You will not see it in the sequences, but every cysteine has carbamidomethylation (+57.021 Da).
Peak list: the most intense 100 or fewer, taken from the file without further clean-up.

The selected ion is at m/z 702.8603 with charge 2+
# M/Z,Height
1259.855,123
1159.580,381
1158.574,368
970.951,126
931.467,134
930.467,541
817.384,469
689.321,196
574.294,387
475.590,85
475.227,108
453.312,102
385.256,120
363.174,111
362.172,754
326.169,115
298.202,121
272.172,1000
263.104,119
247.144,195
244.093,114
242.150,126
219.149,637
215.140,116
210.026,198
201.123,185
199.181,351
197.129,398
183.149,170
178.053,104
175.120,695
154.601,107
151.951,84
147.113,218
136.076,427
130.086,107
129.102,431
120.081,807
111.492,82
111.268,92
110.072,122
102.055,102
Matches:
1. VFN(+0.98)LIQDVQGDR [0.99]
Theoretical neutral mass: 1403.7045 Da
Precursor error: +1.1 ppm
Matched intensity: 55%
Organism: Homo sapiens
Residues whose order the peaks leave open: V1-F2, Q9-D11
What each peak is: 175.120 is y1; 475.227 is y4; 574.294 is y5; 689.321 is y6; 817.384 is y7; 930.467 is y8; 1158.574 is y10; 247.144 is b2; 362.172 is b3; 219.149 is a2; 242.150 is IQ internal; 244.093 is QD internal; 263.104 is FN(+0.98) internal; 120.081 is F immonium; 363.174 is b3 iso1; 931.467 is y8 iso1; 1159.580 is y10 iso1

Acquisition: The biological material was derived from Homo sapiens. Conditions of this sample: material: ejaculated spermatozoa. Proteins were digested with trypsin. Precursors were fragmented using HCD.